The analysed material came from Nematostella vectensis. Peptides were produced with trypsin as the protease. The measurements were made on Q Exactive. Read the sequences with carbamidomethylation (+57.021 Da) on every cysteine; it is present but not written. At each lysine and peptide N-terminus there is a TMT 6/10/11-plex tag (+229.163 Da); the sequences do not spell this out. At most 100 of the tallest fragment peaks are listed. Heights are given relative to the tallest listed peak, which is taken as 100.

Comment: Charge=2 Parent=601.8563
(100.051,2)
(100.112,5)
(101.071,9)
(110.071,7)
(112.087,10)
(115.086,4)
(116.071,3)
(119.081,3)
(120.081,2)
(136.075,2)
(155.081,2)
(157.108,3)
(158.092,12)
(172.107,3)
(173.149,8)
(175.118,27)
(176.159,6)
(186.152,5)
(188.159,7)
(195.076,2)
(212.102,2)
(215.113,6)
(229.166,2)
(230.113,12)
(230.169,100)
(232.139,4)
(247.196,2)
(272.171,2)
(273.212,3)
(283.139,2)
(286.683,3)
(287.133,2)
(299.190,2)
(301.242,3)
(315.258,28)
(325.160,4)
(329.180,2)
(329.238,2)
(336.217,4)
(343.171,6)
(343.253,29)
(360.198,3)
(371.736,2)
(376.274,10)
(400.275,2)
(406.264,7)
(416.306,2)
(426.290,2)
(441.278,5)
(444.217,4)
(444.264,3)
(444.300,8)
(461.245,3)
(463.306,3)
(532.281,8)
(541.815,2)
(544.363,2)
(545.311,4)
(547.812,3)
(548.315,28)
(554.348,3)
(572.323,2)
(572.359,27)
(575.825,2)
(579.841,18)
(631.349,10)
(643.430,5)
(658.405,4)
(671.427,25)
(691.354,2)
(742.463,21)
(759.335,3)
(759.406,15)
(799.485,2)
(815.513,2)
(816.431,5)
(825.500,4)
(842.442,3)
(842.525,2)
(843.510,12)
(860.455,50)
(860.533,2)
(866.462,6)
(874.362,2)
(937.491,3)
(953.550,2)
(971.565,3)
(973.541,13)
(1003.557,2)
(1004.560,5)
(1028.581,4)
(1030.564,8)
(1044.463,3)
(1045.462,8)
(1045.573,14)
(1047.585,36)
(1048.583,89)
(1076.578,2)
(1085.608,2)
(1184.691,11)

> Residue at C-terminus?
R, arginine.

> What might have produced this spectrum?
ITQVATQGR
Match confidence: 99%
Other candidates: n/a

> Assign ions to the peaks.
230.17 (tag ion); 860.46 (y8); 343.25 (b1); 315.26 (a1); 572.36 (b3); 175.12 (y1); 671.43 (b4); 742.46 (b5); 759.41 (y7); 843.51 (b6); 158.09 (y1-NH3); 112.09 (immonium R-NH3); 631.35 (y6); 101.07 (immonium Q); 532.28 (y5); 444.30 (b2); 215.11 (y2-NH3); 343.17 (y3-NH3); 643.43 (a4); 232.14 (y2); 444.22 (y4-NH3); 1028.58 (b8); 825.50 (b6-H2O); 461.25 (y4); 360.20 (y3); 971.57 (b7); 842.44 (y8-H2O); 157.11 (y1-H2O); 554.35 (b3-H2O); 953.55 (b7-H2O); 815.51 (a6); 544.36 (a3); 416.31 (a2); 329.18 (int. TQV); 287.13 (int. TQG); 426.29 (b2-H2O)